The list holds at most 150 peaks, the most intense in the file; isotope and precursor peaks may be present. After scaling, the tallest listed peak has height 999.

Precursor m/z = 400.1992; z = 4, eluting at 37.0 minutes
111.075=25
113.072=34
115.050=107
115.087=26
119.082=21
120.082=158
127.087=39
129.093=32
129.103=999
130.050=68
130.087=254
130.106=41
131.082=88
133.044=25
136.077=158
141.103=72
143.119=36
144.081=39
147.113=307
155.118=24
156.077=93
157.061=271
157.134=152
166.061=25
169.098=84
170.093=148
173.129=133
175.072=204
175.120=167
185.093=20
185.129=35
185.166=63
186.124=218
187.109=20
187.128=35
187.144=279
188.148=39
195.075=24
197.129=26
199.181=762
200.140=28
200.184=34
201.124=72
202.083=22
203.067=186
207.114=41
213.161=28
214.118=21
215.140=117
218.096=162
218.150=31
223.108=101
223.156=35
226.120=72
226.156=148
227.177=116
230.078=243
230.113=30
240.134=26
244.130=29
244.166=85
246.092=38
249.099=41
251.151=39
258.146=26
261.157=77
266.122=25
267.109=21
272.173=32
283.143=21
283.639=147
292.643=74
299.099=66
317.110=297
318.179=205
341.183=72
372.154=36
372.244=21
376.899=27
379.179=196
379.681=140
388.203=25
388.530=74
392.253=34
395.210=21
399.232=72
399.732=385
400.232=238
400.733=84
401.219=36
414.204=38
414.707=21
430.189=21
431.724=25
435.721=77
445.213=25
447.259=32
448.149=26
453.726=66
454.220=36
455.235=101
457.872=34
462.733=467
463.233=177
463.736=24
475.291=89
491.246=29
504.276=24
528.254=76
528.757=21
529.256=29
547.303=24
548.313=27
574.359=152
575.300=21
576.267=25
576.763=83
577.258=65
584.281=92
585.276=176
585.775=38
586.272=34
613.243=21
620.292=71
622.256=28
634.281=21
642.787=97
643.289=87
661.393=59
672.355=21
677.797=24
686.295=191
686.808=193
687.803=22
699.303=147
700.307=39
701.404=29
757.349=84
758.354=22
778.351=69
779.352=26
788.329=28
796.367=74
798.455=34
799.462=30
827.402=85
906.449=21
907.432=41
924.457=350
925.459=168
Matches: {"LLSDNMPKDEHGNK": 0.99}
Precursor mass error: +6.9 ppm
Share of listed intensity explained: 45%
Bonds covered: 12 of 13
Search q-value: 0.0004
Protein: GST C-terminal domain-containing protein (NEMVEDRAFT_v1g247826, A7SWL2)
Residues: 152-165
Precursor neutral mass: 1596.768 Da
Residues whose order the peaks leave open: none
Matched peaks:
ion	m/z
y1	147.113
y2	261.157
y2 2+	131.082
y3	318.179
y4	455.235
y5	584.281
y5 2+	292.643
y6	699.303
y7	827.402
y7 2+	414.204
y8	924.457
y8 2+	462.733
y9 2+	528.254
y10 2+	585.276
y11 2+	642.787
y12 3+	457.872
b2	227.177
y1-H2O	129.103
y1-NH3	130.087
y2-NH3	244.130
y5-H2O 2+	283.639
y8-H2O	906.449
y8-NH3	907.432
y8-H2O 2+	453.726
y8-NH3 2+	454.220
y10-H2O 2+	576.267
y10-NH3 2+	576.763
y11-NH3 2+	634.281
y12-NH3 2+	677.797
a2	199.181
internal SDN-H2O	299.099
internal SDN	317.110
internal PKD	341.183
internal SDNM	448.149
y1-H2O isotope	130.106
a2 isotope	200.184
y7 2+ isotope	414.707
y8 2+ isotope	463.233
y8 2+ 2nd isotope	463.736
y9 2+ isotope	528.757
y10 2+ isotope	585.775
y10 2+ 2nd isotope	586.272
y11 2+ isotope	643.289
y6 isotope	700.307
y8 isotope	925.459

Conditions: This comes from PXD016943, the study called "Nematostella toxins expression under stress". Taxon: Nematostella vectensis. Conditions of this sample: material: whole polyps (3 females pooled); strain: North Carolina population; treatment: control (20 °C, normal conditions). Peptides were generated by digestion with trypsin. Instrument: Q Exactive (fragmentation by HCD).